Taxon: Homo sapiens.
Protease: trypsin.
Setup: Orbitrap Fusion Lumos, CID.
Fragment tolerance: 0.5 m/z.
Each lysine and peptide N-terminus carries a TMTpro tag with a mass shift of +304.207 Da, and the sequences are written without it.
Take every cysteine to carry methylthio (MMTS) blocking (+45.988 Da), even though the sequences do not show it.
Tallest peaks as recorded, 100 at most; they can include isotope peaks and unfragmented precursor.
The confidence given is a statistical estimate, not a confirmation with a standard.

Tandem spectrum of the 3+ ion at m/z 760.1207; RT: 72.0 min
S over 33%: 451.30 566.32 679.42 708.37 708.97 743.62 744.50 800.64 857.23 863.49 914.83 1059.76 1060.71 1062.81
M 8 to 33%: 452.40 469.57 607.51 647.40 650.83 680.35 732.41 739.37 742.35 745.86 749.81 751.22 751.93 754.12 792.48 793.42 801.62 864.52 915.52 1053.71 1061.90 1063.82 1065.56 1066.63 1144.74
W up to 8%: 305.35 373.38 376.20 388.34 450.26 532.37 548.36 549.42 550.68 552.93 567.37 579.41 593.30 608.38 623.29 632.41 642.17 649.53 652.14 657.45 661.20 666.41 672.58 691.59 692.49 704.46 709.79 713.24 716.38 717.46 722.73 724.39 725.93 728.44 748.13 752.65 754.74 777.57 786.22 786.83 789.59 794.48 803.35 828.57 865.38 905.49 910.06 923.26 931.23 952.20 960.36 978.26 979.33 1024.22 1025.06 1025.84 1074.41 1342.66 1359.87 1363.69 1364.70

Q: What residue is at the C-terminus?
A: K (lysine).

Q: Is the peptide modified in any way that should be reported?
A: The answer is no.

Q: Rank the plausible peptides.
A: AKEYLSDALLDK - secure

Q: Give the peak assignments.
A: 800.64 [b9^2], 857.23 [b10^2], 914.83 [b11^2], 566.32 [y2], 451.30 [y1], 679.42 [y3], 743.62 [b8^2], 708.37 [b7^2], 863.49 [y5], 792.48 [y4], 607.51 [b5^2], 864.52 [y5 13C], 680.35 [y3 13C], 650.83 [b6^2], 793.42 [y4 13C], 754.12 [prec-H2O^3], 452.40 [y1 13C], 1065.56 [y7], 469.57 [b3^2], 548.36 [y2-H2O], 567.37 [y2 13C], 376.20 [b1], 952.20 [y11^2]

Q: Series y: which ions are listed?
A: y1, y2, y3, y4, y5, y7 and y11.